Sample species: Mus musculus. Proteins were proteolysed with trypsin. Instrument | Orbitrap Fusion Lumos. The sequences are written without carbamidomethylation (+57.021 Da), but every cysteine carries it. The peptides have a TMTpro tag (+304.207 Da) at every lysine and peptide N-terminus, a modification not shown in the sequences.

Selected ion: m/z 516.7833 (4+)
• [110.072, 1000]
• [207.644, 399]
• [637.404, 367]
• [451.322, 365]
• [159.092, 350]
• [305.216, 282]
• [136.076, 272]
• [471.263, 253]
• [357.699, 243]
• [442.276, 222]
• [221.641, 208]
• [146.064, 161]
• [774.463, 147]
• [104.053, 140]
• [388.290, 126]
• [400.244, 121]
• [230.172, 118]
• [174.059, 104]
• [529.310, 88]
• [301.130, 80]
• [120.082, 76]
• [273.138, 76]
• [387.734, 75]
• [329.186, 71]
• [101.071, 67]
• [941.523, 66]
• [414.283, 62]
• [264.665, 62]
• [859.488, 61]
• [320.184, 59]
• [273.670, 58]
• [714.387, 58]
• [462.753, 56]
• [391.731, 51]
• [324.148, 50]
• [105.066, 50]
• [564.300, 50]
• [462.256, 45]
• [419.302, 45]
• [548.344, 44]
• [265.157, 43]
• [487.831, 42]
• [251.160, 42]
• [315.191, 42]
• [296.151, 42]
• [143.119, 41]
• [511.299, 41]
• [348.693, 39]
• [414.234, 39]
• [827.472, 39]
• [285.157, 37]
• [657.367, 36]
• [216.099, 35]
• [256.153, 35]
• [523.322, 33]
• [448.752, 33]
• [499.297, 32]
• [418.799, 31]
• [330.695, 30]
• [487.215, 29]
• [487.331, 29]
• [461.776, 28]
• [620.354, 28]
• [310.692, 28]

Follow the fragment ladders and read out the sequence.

Precursor at m/z 516.7833 and 4+, hence neutral mass 2063.104 Da.

From the C-terminus, the y series, with water plus one proton (19.018) as its origin:
y1 451.322: +432.304 = K(+304.21)
y2 637.404: +186.082 = W
y3 774.463: +137.059 = H
Taking the last y ion from MH+ leaves 1289.65 = a stretch that the mass alone does not identify

b ions: N-terminus first, starting mass one proton (1.007):
b1 442.276: +441.269 = H with the terminal +304.21
b2 529.310: +87.034 = S
b3 657.367: +128.057 = Q
b4 714.387: +57.020 = G
b5 827.472: +113.085 = L/I
b6 941.523: +114.051 = N

Across the two ladders, b 941.523 to the complement of y 774.463: 349.13 = a mass that would fit W + Y

The steps fix HSQGLN<349.13>HWK, where a mass stands for residues that they leave open. Each L may be isoleucine.

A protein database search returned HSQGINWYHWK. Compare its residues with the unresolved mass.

349.13 = WY (calculated 349.143)
Total: 2063.099 Da calculated, 2063.104 Da from the precursor.

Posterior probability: 0.99
Interpreted peaks: immonium H = 110.07 | y2 = 637.40 | y1 = 451.32 | immonium W = 159.09 | cleaved tag = 305.22 | immonium Y = 136.08 | b6++ = 471.26 | b4++ = 357.70 | b1 = 442.28 | b1++ = 221.64 | y3 = 774.46 | b2 = 529.31 | NW internal = 301.13 | y3++ = 387.73 | b3++ = 329.19 | immonium Q = 101.07 | b6 = 941.52 | a1 = 414.28 | b3-H2O++ = 320.18 | b4 = 714.39 | b6-NH3++ = 462.75 | HW internal = 324.15 | b7++ = 564.30 | b6-H2O++ = 462.26 | b2++ = 265.16 | HW-CO internal = 296.15 | b2-H2O = 511.30 | b4-H2O++ = 348.69 | b5 = 827.47 | GIN internal = 285.16 | b3 = 657.37 | SQ internal = 216.10 | b2-H2O++ = 256.15 | WYH internal = 487.22 | y2-NH3++ = 310.69